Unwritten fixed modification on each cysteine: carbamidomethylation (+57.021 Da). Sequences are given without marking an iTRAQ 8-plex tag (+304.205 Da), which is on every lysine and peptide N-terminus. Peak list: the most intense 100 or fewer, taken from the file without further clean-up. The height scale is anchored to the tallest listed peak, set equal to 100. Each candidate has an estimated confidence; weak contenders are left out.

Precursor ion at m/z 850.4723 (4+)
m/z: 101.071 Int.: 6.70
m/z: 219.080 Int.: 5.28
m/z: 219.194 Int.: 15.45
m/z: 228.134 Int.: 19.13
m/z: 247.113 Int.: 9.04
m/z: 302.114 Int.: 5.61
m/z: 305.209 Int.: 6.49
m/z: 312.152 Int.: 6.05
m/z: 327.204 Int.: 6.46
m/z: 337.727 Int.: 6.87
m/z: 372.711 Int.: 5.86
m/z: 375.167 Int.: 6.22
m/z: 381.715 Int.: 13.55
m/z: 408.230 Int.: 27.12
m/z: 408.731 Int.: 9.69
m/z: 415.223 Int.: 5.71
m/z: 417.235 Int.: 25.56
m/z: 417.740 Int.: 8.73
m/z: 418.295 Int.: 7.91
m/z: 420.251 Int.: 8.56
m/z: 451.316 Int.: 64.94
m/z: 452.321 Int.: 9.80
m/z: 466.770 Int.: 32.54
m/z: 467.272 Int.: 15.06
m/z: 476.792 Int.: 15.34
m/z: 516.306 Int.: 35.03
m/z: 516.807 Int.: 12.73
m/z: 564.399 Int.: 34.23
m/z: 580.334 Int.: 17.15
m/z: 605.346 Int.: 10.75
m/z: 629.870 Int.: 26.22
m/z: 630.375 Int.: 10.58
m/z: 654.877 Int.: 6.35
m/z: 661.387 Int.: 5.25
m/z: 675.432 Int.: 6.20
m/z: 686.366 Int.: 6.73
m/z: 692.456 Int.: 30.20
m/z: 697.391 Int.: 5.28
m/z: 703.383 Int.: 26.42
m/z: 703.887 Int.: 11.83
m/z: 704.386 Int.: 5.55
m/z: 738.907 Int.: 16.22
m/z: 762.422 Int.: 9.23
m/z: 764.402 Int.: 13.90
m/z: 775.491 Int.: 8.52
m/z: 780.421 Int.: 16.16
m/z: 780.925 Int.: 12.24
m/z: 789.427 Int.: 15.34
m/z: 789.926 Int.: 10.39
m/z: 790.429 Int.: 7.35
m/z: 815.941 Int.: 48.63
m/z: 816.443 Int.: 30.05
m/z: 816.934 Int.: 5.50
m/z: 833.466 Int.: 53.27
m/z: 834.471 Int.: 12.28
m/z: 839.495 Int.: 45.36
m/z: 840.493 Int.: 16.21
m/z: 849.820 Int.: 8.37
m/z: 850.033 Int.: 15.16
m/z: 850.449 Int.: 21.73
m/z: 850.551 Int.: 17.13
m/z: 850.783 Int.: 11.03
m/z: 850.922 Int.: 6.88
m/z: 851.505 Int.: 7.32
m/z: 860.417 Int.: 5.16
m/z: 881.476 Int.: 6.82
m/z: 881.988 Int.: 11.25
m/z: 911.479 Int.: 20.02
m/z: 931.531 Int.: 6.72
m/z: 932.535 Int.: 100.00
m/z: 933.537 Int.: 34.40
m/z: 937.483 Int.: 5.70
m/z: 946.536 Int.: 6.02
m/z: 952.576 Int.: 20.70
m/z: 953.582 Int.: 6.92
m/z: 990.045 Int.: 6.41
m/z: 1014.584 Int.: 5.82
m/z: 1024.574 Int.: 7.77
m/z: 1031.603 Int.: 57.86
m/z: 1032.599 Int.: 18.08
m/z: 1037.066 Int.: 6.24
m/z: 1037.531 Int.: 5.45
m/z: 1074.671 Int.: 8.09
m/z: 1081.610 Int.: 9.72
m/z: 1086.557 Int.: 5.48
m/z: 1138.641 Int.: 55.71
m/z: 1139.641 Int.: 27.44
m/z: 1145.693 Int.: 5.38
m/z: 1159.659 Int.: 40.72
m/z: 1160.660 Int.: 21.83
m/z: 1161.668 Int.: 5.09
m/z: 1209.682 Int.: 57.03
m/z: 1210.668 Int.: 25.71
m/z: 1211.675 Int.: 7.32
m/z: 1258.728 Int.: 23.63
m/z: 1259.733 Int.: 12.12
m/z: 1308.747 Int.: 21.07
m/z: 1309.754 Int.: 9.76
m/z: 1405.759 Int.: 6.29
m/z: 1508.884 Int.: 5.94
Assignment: LENTAVVQVM[+15.9949]ATALESLVAGEIM[+15.9949]QLK, high
Modified residues: oxidation on M10 and oxidation on M23 | Elemental formula: C134[13C]14H256N36[15N]2O47S2 | Calculated monoisotopic mass: 3397.8662 Da | Mass error: -1.8 ppm | Cleavages seen: 18 of 25 | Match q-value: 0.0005 | From protein: Uncharacterized protein (PHATRDRAFT_15180, B7G805) | Protein positions: 113-138
What each peak is: 932.535 is b6, 451.316 is y1, 1031.603 is b7, 1209.682 is y8, 1138.641 is y7, 833.466 is b5, 839.495 is y4, 1159.659 is b8, 933.537 is b6 isotope, 564.399 is y2, 692.456 is y3, 1139.641 is y7 isotope, 1258.728 is b9, 1160.660 is b8 isotope, 1308.747 is y9, 952.576 is y5, 228.134 is int. VQ, 1032.599 is b7 isotope, 840.493 is y4 isotope, 476.792 is y5 2+, 834.471 is parent-CH4SO 4+, 1259.733 is b9 isotope, 605.346 is y8 2+, 452.321 is y1 isotope, 1309.754 is y9 isotope, 1081.610 is y6, 762.422 is b4, 420.251 is y4 2+, 775.491 is y4-CH4SO, 418.295 is b1, 953.582 is y5 isotope, 101.071 is Q immonium, 327.204 is int. VVQ, 654.877 is y9 2+, 1405.759 is b10, 375.167 is int. QVM[+15.9949], 675.432 is y3-NH3, 1014.584 is b7-NH3, 219.080 is int. M[+15.9949]A, 661.387 is b3, 1161.668 is b8 2nd isotope

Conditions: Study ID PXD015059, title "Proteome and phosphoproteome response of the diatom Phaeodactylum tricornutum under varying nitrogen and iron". Derived from Phaeodactylum tricornutum. The sample: material: cells. The digesting enzyme was trypsin. Measured on LTQ Orbitrap Velos.